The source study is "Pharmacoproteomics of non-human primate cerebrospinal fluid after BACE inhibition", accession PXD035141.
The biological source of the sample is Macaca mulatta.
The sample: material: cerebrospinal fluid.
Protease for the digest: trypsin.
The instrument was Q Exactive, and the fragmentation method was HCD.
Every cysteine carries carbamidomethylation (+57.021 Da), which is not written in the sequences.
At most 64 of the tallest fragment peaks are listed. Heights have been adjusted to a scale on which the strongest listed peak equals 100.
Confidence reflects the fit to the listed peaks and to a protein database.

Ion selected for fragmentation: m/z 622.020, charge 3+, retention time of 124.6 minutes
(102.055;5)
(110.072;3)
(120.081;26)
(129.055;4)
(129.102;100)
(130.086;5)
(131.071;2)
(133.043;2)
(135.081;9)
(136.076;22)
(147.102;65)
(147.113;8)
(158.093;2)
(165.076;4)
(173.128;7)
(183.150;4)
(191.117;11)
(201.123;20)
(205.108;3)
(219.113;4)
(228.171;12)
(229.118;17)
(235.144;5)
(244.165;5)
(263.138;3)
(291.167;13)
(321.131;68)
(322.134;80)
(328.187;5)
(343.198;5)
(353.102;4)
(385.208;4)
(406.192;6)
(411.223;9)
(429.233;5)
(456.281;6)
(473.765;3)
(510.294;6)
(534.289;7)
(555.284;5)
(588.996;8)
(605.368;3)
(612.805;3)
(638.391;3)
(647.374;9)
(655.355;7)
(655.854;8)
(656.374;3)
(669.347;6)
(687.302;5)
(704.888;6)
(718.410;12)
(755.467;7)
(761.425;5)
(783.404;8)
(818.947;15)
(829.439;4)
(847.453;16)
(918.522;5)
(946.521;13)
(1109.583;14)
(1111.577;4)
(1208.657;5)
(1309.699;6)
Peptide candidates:
  VKDLVTVYVEALKDSGK	0.99
PTMs: none | Monoisotopic mass: 1863.0353 Da | Intensity explained: 46% | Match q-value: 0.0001 | Precursor neutral mass: 1863.038 Da | Order not fixed by the main ion series: S15-G16
Assignments: 147.11 = y(1), 291.17 = y(3), 406.19 = y(4), 534.29 = y(5), 647.37 = y(6), 718.41 = y(7), 847.45 = y(8), 946.52 = y(9), 473.77 = y(9)++, 1109.58 = y(10), 1208.66 = y(11), 1309.70 = y(12), 655.36 = y(12)++, 704.89 = y(13)++, 761.43 = y(14)++, 818.95 = y(15)++, 589.00 = y(16)+++, 228.17 = b(2), 343.20 = b(3), 456.28 = b(4), 755.47 = b(7), 918.52 = b(8), 129.10 = y(1)-H2O, 130.09 = y(1)-NH3, 829.44 = y(8)-H2O, 638.39 = b(6)-H2O, 328.19 = int DLV, 429.23 = int DLVT, 102.06 = imm(E), 136.08 = imm(Y), 655.85 = y(12)++ isotope